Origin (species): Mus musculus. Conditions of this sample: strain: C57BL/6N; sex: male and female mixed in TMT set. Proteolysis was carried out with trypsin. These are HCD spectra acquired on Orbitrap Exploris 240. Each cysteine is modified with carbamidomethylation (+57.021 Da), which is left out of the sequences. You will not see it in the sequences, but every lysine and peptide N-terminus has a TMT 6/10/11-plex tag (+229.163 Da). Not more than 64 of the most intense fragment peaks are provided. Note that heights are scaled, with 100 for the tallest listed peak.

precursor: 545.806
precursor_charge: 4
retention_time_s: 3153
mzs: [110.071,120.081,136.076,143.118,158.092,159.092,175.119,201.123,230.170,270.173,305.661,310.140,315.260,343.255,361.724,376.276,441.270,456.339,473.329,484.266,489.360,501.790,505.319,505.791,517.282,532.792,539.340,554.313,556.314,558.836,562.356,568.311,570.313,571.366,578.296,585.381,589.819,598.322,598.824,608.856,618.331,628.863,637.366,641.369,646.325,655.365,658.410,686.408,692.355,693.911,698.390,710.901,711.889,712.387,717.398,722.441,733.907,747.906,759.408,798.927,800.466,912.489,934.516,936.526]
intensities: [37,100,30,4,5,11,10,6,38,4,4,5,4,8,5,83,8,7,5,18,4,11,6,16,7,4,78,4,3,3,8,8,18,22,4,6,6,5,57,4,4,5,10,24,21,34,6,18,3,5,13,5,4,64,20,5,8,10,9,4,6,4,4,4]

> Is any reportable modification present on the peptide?
No, none.

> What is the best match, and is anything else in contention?
MYKEEGLNAFYK
Posterior probability: 0.99
Close rivals: -

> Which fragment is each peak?
mz,ion
120.081,immonium F
376.276,y1
539.340,y2
712.387,b8(2+)
598.824,b6(2+)
230.170,intact tag
655.365,b7(2+)
136.076,immonium Y
686.408,y3
570.313,b5(2+)
505.791,b4(2+)
747.906,b9(2+)
441.270,b3(2+)
589.819,b6-H2O(2+)
270.173,y2(2+)

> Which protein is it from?
Solute carrier family 25 member 3 (Slc25a3, Q8VEM8), residues 202 to 213.